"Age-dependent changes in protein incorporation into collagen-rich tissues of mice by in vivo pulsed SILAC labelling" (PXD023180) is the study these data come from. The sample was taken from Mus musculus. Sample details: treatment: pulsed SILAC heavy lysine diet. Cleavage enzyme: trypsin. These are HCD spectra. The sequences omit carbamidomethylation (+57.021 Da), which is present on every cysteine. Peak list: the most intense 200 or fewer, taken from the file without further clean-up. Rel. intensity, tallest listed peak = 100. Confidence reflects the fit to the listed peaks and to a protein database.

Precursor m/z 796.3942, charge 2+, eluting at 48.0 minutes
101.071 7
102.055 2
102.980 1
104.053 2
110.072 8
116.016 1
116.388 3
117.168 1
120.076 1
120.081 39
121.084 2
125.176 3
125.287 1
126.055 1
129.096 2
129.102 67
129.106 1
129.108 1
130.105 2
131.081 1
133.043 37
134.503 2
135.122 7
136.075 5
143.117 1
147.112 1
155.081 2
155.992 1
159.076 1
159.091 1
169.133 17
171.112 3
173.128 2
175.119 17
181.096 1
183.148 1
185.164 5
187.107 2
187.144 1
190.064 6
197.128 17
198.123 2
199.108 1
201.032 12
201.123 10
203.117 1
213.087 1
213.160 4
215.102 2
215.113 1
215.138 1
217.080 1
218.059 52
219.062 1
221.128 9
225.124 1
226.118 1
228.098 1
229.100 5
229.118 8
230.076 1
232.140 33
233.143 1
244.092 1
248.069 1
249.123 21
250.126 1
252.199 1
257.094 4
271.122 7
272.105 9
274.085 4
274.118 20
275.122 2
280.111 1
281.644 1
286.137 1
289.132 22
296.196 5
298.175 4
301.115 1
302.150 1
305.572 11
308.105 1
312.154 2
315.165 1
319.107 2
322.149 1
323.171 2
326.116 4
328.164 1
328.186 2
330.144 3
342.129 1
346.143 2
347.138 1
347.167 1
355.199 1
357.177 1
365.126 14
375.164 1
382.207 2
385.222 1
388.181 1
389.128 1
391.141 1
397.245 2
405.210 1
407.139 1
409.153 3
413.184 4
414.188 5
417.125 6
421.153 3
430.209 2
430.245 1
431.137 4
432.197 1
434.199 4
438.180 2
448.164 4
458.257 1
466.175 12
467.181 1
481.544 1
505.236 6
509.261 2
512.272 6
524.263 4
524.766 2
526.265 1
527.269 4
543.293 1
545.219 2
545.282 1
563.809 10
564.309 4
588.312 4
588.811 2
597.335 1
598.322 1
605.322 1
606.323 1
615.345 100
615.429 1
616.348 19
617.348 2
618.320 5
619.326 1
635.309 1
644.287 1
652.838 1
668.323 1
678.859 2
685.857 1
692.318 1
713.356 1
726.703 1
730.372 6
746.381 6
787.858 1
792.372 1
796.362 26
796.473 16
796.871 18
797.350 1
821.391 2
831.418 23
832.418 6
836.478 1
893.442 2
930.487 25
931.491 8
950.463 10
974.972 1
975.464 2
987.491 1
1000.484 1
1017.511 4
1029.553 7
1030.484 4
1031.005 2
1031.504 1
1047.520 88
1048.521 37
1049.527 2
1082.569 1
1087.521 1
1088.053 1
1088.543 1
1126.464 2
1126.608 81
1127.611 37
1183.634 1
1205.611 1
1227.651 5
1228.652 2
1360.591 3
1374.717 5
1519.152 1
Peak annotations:
  175.119 y1 +R
  405.210 y3 +TE
  615.345 y5 +PI
  730.372 y6 +D
  831.418 y7 +T
  930.487 y8 +V
  1029.553 y9 +V
  1126.608 y10 +P
  563.809 y10(2+)
  1227.651 y11 +T
  1374.717 y12 +F
  218.059 b2 +GC
  365.126 b3 +F
  466.175 b4 +T
  388.181 y3-NH3
  597.335 y5-H2O
  598.322 y5-NH3
  605.322 y11-H2O(2+)
  678.859 y12-H2O(2+)
  448.164 b4-H2O
  545.219 b5-H2O
  644.287 b6-H2O
  190.064 a2
  438.180 a4
  169.133 PV-CO internal
  171.112 TP-CO internal
  173.128 VT-CO internal
  181.096 TP-H2O internal
  187.144 IT-CO internal
  197.128 PV internal
  199.108 TP internal
  201.123 VT internal
  213.087 DP internal
  215.138 IT internal
  217.080 TD internal
  221.128 FT-CO internal
  249.123 FT internal
  280.111 CF-CO internal
  296.196 PVV internal
  298.175 TPV internal
  308.105 CF internal
  391.141 CFT-H2O internal
  397.245 TPVV internal
  409.153 CFT internal
  512.272 PVVTD internal
  102.055 immonium E
  120.081 immonium F
  133.043 immonium C(cam)
  121.084 immonium F 13C
  219.062 b2 13C
  250.126 FT internal 13C
  467.181 b4 13C
  564.309 y10(2+) 13C
  616.348 y5 13C
  617.348 y5 13C2
  832.418 y7 13C
  931.491 y8 13C
  1127.611 y10 13C
  1228.652 y11 13C
Rank 1: GCFTPVVTDPITER
P(correct): 99%
Modified residues: only the fixed ones
Chemical formula: C69H110N18O23S
Error: +1.7 ppm
Matched intensity: 50%
Bonds covered: 10 of 13
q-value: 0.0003
Neutral mass: 1590.774 Da